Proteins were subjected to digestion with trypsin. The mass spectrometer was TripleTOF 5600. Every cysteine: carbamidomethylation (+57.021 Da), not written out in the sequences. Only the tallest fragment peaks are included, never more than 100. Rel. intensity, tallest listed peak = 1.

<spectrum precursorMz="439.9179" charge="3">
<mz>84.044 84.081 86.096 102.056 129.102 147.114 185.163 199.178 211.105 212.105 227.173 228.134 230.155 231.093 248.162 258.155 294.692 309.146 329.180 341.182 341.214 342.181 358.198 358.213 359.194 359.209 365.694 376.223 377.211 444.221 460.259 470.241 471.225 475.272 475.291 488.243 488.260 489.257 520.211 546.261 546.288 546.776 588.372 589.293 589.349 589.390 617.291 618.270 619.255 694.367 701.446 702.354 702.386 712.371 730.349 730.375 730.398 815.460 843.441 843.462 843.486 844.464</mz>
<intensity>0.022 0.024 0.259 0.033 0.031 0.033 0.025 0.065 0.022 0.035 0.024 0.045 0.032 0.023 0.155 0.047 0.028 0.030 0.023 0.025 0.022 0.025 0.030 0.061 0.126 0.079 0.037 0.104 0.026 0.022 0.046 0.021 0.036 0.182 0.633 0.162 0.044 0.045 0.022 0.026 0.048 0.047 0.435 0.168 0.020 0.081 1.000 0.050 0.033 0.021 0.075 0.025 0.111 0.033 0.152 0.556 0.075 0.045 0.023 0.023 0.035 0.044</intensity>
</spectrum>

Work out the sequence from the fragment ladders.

Precursor record: m/z 439.9179 | charge 3+ | neutral mass 1316.732 Da.

y ladder, starting at 19.018 for water plus a proton, read from the C-terminus:
y1 147.114: +128.096 = K
y2 248.162: +101.048 = T
y3 376.223: +128.061 = Q
y4 475.291: +99.068 = V
y5 588.372: +113.081 = L/I
y6 701.446: +113.074 = L/I
From the last y ion to the whole peptide (MH+): 616.29 = a gap, not read here

b series read N-terminus first; origin at a proton (1.007):
b2 258.155: +257.148 = possibly E + K, or R + T (order not shown)
b3 359.209: +101.054 = T
b4 488.243: +129.034 = E
b5 617.291: +129.048 = E
b6 730.375: +113.084 = L/I
b7 843.462: +113.087 = L/I

What the steps support is [257.148]TEELLVQTK; they leave the rest open. I and L are not distinguished.

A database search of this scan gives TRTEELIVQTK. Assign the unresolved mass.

257.148 Da is TR, whose residues add up to 257.149.
The peptide's calculated mass is 1316.730 Da.

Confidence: secure
Ions assigned: 617.291 [b5] | 475.291 [y4] | 730.375 [b6] | 588.372 [y5] | 86.096 [immonium L/I] | 589.293 [a5] | 488.243 [b4] | 248.162 [y2] | 359.194 [y3-NH3] | 702.386 [a6] | 376.223 [y3] | 359.209 [b3] | 701.446 [y6] | 358.213 [y3-H2O] | 258.155 [b2] | 228.134 [VQ internal] | 365.694 [b6++] | 471.225 [b4-NH3] | 102.056 [immonium E] | 712.371 [b6-H2O] | 147.114 [y1] | 230.155 [y2-H2O] | 129.102 [y1-H2O] | 309.146 [b5++] | 294.692 [y5++] | 342.181 [b3-NH3] | 84.081 [immonium K-NH3] | 843.462 [b7] | 84.044 [immonium E-H2O] | 470.241 [b4-H2O]